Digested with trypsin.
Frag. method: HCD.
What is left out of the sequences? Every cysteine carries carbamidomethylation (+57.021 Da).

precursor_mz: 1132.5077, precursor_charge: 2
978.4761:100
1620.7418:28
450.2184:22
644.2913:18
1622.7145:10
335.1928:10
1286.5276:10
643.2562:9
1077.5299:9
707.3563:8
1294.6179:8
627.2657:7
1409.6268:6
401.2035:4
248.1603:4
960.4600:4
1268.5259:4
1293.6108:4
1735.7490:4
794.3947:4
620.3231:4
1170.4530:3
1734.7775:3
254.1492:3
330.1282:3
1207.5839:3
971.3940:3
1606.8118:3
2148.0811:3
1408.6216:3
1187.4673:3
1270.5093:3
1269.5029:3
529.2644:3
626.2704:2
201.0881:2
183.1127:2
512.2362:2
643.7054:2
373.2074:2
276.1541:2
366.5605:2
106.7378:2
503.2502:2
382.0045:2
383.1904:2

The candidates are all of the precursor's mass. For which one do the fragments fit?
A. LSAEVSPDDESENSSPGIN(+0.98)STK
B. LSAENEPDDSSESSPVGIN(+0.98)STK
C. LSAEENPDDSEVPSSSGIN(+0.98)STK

C: LSAEENPDDSEVPSSSGIN(+0.98)STK.

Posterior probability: 0.99
Annotation: 978.4761: y10, 1620.7418: y16, 450.2184: y4, 644.2913: b6, 335.1928: y3, 1286.5276: b12, 643.2562: internal-PDDSEV, 1077.5299: y11, 707.3563: y7, 627.2657: b6-NH3, 401.2035: b4, 248.1603: y2, 960.4600: y10-H2O, 1268.5259: b12-H2O, 1293.6108: y13, 794.3947: y8, 620.3231: y6, 1170.4530: b11-NH3, 1734.7775: y17, 254.1492: b3-H2O, 330.1282: internal-AEE, 971.3940: b9, 1408.6216: y14, 1187.4673: b11, 1270.5093: b12-NH3 isotope, 1269.5029: b12-NH3, 529.2644: internal-PSSSGI, 626.2704: b6-H2O, 201.0881: internal-AE, 183.1127: b2-H2O, 512.2362: b5-H2O, 373.2074: a4, 383.1904: b4-H2O